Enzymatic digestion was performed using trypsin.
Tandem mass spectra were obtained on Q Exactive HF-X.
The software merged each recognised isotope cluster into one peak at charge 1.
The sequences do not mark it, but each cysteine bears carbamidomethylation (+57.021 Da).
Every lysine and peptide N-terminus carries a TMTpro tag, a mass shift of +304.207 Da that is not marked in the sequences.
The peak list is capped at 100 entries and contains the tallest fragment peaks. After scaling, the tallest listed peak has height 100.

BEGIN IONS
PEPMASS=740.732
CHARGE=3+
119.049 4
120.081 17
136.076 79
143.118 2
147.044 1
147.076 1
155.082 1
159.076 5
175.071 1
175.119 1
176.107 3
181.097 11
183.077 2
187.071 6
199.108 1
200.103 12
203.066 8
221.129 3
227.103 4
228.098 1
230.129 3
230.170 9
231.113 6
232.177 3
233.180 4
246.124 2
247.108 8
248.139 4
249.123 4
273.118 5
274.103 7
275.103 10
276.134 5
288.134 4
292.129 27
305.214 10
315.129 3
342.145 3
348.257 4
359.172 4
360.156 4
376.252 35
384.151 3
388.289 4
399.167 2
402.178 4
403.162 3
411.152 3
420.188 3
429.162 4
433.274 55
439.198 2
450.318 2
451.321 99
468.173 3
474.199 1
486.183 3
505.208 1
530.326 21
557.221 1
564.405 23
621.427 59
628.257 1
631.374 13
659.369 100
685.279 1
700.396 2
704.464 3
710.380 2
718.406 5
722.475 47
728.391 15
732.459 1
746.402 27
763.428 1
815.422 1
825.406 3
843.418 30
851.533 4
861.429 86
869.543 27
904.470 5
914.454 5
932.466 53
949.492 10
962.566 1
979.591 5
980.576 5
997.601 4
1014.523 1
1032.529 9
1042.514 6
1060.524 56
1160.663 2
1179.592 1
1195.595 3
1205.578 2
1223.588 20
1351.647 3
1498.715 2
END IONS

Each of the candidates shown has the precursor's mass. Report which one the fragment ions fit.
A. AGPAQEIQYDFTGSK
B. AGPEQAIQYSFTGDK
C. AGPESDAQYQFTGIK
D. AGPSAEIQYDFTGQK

C (AGPESDAQYQFTGIK).

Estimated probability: 99%
Interpreted peaks:
120.081,immonium F
136.076,immonium Y
155.082,internal GP
159.076,internal TG
175.071,internal SD-CO
187.071,internal DA
199.108,internal PE-CO
200.103,internal AQ
203.066,internal SD
221.129,internal FT-CO
227.103,internal PE
231.113,internal FT-H2O
248.139,internal QF-CO
249.123,internal FT
274.103,internal SDA
276.134,internal QF
292.129,internal QY
305.214,tag ion
315.129,internal DAQ
348.257,a1
376.252,b1
420.188,internal QYQ
429.162,internal PESD
433.274,b2
439.198,internal YQF
451.321,y1
530.326,b3
564.405,y2
621.427,y3
628.257,internal PESDAQ
631.374,a4
659.369,b4
704.464,y4-H2O
718.406,a5
722.475,y4
728.391,b5-H2O
746.402,b5
843.418,b6-H2O
851.533,y5-H2O
861.429,b6
869.543,y5
904.470,a7
914.454,b7-H2O
932.466,b7
979.591,y6-H2O
980.576,y6-NH3
997.601,y6
1032.529,a8
1042.514,b8-H2O
1060.524,b8
1160.663,y7
1195.595,a9
1205.578,b9-H2O
1223.588,b9
1351.647,b10
1498.715,b11